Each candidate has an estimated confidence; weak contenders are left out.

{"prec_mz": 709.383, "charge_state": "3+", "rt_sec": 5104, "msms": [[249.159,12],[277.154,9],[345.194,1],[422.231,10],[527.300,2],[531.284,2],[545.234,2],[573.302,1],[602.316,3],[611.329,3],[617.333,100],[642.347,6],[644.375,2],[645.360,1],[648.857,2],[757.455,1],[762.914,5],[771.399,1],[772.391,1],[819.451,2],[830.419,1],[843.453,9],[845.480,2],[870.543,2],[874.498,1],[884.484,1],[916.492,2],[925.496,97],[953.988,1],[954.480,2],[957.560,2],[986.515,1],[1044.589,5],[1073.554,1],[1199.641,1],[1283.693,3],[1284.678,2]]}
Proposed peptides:
- YLPDIDLDKPIPTDILER, probability 90%
Modified residues: none
Backbone bonds with an ion: 7 of 17
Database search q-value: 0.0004
Order not fixed by the main ion series: Y1-L2, P3-D4, D6-L7, D8-K9, P10-I11, P12-T13, D14-R18
Fragment assignments: a2 = 249.16, b2 = 277.15, y7++ = 422.23, y9++ = 527.30, b5 = 602.32, y16+++ = 617.33, b11++ = 642.35, y5 = 645.36, y11++ = 648.86, y13++ = 762.91, y14++ = 819.45, b7 = 830.42, y7 = 843.45, y16-H2O++ = 916.49, y16++ = 925.50, b9 = 1073.55, b11 = 1283.69

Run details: Digestion enzyme: trypsin. Instrument: LTQ Orbitrap Velos (fragmentation by CID).